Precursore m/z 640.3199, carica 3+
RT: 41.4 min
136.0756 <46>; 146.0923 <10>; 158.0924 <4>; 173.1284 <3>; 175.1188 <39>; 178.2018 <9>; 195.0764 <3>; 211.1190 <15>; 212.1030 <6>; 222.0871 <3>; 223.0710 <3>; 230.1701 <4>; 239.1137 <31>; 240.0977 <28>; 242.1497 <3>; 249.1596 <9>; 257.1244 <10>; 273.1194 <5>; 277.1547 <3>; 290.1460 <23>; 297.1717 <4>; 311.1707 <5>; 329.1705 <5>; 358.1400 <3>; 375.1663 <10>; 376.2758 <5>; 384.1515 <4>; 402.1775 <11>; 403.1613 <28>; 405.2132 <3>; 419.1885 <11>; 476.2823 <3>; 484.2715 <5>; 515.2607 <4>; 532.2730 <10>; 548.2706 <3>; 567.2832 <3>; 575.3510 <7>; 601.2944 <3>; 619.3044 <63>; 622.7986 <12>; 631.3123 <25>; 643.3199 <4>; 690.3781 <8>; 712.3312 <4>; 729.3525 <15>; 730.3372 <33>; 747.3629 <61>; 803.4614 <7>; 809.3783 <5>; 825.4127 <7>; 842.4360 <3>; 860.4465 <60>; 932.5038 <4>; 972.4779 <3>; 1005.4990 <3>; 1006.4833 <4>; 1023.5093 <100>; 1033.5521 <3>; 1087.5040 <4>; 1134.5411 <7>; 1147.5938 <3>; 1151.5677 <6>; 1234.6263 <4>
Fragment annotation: 175.1188 -> y1 +R | 476.2823 -> y4 +TSL | 575.3510 -> y5 +V | 690.3781 -> y6 +D | 803.4614 -> y7 +I | 932.5038 -> y8 +E | 1033.5521 -> y9 +T | 1147.5938 -> y10 +N | 1234.6263 -> y11 +S | 548.2706 -> b3 +(tmt)-NM(ox)G | 158.0924 -> y1-NH3 | 484.2715 -> b3-CH4SO | 230.1701 -> tag ion
Best hit: (tmt)-NM(ox)GHSNTEIDVTSLR (90%)
Monoisotopic mass: 1917.9417 Da
Explained intensity: 11%
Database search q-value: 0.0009
Organism: Mus musculus
Measured neutral mass: 1917.938 Da
Order not shown by the fragments: N1-G3, T12-L14

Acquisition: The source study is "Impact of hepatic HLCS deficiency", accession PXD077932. Taxonomy: Mus musculus. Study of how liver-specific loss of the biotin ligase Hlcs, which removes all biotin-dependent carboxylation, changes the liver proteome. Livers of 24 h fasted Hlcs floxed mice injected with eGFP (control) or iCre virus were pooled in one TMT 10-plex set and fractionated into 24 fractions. Sample conditions: run type: fraction series; material: liver; genotype: Hlcs floxed; time: 24 h fasted; tmt mix: eGFP-injected control and iCre-injected Hlcs liver knockout; fraction: 24. The digesting enzyme was trypsin. Fragmentation was carried out by HCD, with Orbitrap Fusion Lumos as the instrument.